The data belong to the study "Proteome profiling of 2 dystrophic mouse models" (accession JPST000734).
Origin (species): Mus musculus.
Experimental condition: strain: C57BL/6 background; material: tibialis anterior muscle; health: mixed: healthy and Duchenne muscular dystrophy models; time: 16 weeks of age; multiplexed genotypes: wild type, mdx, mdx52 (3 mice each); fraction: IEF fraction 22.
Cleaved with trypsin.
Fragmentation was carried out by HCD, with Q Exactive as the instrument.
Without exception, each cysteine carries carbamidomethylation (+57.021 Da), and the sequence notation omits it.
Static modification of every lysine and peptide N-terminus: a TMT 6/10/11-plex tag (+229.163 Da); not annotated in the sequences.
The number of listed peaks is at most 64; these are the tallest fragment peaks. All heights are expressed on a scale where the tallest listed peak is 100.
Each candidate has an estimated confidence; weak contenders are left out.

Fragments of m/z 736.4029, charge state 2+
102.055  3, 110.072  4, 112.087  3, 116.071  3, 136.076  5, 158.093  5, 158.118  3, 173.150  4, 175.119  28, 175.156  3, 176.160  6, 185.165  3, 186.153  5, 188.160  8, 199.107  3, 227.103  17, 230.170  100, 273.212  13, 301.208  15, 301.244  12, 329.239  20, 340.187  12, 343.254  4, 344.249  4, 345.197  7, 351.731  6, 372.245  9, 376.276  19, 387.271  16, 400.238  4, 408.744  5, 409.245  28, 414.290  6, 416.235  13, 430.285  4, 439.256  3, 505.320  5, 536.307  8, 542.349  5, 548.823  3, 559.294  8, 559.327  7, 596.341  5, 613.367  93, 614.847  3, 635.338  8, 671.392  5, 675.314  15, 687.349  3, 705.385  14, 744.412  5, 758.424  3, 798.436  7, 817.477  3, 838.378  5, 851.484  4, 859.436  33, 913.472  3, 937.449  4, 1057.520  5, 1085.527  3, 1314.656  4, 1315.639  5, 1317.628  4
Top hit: VTEGQDPELVR
Probability: 99%
Not ruled out: n/a
Precursor error: +2.1 ppm
Intensity explained: 53%
Cleavages seen: 7 of 10
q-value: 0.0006
Source protein: Apolipoprotein B receptor (Apobr, Q8VBT6)
Assignments: 230.170 cleaved tag; 613.367 y_5; 859.436 b_6; 175.119 y_1; 329.239 b_1; 387.271 y_3; 301.244 a_1; 340.187 int PEL; 559.327 b_3; 158.093 y_1-NH3; 744.412 b_5; 596.341 y_5-NH3; 430.285 b_2; 1085.527 b_8; 112.087 R-NH3 immonium; 439.256 int PELV; 102.055 E immonium; 913.472 y_8